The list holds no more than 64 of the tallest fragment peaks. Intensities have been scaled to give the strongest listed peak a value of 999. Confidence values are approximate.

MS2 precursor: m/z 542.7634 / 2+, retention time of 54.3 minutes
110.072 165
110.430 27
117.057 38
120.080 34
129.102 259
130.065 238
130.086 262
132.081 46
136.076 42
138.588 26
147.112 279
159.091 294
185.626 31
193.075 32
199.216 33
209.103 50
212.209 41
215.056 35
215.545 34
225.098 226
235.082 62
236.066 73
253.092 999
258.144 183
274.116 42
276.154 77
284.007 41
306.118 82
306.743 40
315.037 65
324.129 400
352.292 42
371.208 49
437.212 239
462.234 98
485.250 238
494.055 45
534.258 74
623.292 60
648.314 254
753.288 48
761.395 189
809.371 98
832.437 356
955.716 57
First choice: DHALWWEK - 99%
Chemical formula: C52H69N13O13
Precursor error: -1.4 ppm
Share of listed intensity explained: 81%
From protein: Fermitin family homolog 2 (FERMT2, Q96AC1)
Species: Homo sapiens
Observed mass: 1083.512 Da
Marked peaks:
| m/z | ion |
|---|---|
| 110.072 | immonium H |
| 129.102 | y1-18 |
| 130.086 | y1-17 |
| 147.112 | y1 |
| 159.091 | immonium W |
| 209.103 | internal HA |
| 225.098 | a2 |
| 235.082 | b2-18 |
| 253.092 | b2 |
| 258.144 | y2-18 |
| 276.154 | y2 |
| 306.118 | b3-18 |
| 324.129 | b3 |
| 371.208 | internal ALW |
| 437.212 | b4 |
| 462.234 | y3 |
| 485.250 | y7(2+) |
| 623.292 | b5 |
| 648.314 | y4 |
| 761.395 | y5 |
| 809.371 | b6 |
| 832.437 | y6 |

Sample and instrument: Organism(s): Homo sapiens. For these spectra the fragmentation method was HCD.